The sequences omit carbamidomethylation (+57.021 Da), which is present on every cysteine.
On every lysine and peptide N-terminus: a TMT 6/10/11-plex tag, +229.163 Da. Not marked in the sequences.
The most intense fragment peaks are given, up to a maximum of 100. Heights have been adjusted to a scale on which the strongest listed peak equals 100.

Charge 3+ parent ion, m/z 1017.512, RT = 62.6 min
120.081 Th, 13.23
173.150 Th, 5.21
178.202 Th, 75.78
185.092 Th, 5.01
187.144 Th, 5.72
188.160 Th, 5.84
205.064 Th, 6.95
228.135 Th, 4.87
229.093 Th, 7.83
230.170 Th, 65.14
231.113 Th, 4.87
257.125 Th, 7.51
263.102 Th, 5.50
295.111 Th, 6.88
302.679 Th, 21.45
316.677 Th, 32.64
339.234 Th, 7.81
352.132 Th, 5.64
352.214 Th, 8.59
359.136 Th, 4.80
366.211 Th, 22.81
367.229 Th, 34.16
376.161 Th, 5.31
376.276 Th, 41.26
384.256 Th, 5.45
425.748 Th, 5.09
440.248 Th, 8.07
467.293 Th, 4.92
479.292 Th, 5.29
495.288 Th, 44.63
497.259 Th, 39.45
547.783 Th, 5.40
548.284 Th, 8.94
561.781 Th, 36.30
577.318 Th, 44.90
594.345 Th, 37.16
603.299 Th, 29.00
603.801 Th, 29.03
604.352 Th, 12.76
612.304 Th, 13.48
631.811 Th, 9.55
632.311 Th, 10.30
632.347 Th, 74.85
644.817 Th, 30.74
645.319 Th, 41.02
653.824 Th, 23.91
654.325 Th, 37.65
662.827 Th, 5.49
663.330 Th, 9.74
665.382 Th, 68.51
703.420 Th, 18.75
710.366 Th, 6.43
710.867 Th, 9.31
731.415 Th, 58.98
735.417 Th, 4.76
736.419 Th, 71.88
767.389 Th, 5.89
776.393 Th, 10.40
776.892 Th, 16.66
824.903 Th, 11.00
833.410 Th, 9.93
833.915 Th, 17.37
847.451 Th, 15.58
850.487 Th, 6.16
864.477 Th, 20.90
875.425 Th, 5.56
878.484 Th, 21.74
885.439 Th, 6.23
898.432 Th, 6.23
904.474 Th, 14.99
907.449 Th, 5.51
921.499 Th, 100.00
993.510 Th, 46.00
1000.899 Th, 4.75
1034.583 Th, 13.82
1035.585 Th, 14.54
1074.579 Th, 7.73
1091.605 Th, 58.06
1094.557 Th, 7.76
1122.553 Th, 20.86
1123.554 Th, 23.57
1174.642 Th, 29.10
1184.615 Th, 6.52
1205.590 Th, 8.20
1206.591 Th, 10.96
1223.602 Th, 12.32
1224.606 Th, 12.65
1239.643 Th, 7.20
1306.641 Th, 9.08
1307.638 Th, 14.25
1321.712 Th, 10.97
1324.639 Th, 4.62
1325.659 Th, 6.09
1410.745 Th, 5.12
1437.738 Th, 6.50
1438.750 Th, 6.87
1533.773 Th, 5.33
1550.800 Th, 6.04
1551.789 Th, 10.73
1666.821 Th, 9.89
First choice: HQHVFDETTLNNFM(+15.99)GLGQAAW(+31.99)K, probability 90%
Modified residues: oxidation on M14 and dioxidation on W21; Calculated mass: 3049.5122 Da; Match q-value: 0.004; Protein match: Fumarylacetoacetase (Fah, P35505); Protein's organism: Mus musculus; Measured neutral mass: 3049.514 Da
Peak identities: y6+ = 921.499; b3+ = 632.347; y4+ = 736.419; y3+ = 665.382; cleaved tag = 230.170; b4+ = 731.415; y8+ = 1091.605; b6+ = 993.510; y2-NH3+ = 577.318; b2+ = 495.288; y1+ = 376.276; b6++ = 497.259; b9-H2O++ isotope = 654.325; y2+ = 594.345; b7++ = 561.781; b1+ = 367.229; b3++ = 316.677; y9-CH4SO+ = 1174.642; b8-H2O++ isotope = 603.801; b8-H2O++ = 603.299; b9-H2O++ = 653.824; b7+ isotope = 1123.554; b4++ = 366.211; b5+ = 878.484; y5+ = 864.477; b7+ = 1122.553; a4+ = 703.420; b12++ isotope = 833.915; b11++ isotope = 776.892; y5-NH3+ = 847.451; y6-NH3+ = 904.474; y7+ isotope = 1035.585; b9-H2O+ isotope = 1307.638; y7+ = 1034.583; b8++ = 612.304; immonium F = 120.081; a3+ = 604.352; b8+ isotope = 1224.606; b8+ = 1223.602; b12-NH3++ = 824.903; y10-CH4SO+ = 1321.712; b8-H2O+ isotope = 1206.591; b11+ = 1551.789; b11++ = 776.393; b12++ = 833.410; b10-H2O++ isotope = 710.867; b9-H2O+ = 1306.641; b8-H2O+ = 1205.590; internal NN = 229.093; a1+ = 339.234; a7+ = 1094.557; y8-NH3+ = 1074.579; internal GQA = 257.125; internal M(+15.99)G = 205.064; internal FM(+15.99) = 295.111; b10+ isotope = 1438.750; b10+ = 1437.738; b10-H2O++ = 710.366; b13-NH3++ = 898.432; a5+ = 850.487; b11-H2O++ = 767.389; internal FM(+15.99)G = 352.132; internal FD = 263.102; b9++ = 662.827; b11-H2O+ = 1533.773; internal NNF = 376.161; a2+ = 467.293; internal LN = 228.135; b9+ = 1324.639

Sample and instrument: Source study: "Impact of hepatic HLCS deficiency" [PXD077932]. In terms of species, the sample is from Mus musculus. The sample: run type: fraction series; material: liver; genotype: Hlcs floxed; time: 24 h fasted; tmt mix: eGFP-injected control and iCre-injected Hlcs liver knockout; fraction: 9. Proteins were proteolysed with trypsin. Acquired on Orbitrap Fusion Lumos with HCD.